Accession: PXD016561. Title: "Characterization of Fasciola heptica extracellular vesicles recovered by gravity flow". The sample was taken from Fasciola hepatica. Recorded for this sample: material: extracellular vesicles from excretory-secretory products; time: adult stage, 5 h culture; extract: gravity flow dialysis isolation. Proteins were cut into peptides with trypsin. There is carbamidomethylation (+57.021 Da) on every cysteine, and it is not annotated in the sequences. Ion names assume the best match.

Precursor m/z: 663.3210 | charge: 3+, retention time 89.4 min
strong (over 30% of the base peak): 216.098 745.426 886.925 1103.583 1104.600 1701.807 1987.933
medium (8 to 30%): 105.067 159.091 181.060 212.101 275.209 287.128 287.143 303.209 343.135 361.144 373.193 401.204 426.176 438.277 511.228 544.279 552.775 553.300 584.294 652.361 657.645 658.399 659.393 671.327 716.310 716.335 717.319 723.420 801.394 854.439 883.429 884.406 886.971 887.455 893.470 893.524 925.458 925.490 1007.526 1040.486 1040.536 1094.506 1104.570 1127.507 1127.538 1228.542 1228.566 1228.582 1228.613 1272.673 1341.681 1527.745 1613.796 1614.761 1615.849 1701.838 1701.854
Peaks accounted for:
886.925 → y16^2
216.098 → b2
1987.933 → parent
1701.807 → y15
1614.761 → y14
1228.582 → y11
1527.745 → y13
854.439 → y7
1127.538 → y10
657.645 → parent-NH3^3
925.490 → y8
438.277 → y3
671.327 → y12^2
1341.681 → y12
159.091 → immonium W
275.209 → y2
652.361 → y5
Candidate sequences:
- SQASSWITSDAMADVYKK - confident, 99%
Modified residues: none
Formula: C86H134N22O30S
Mass error: +2.8 ppm
From protein: Enolase (ENO, Q27655)
Location: 265-282
Species: Fasciola hepatica
Stretches of unproven order: S1-Q2, S9-D10, M12-A13, D14-V15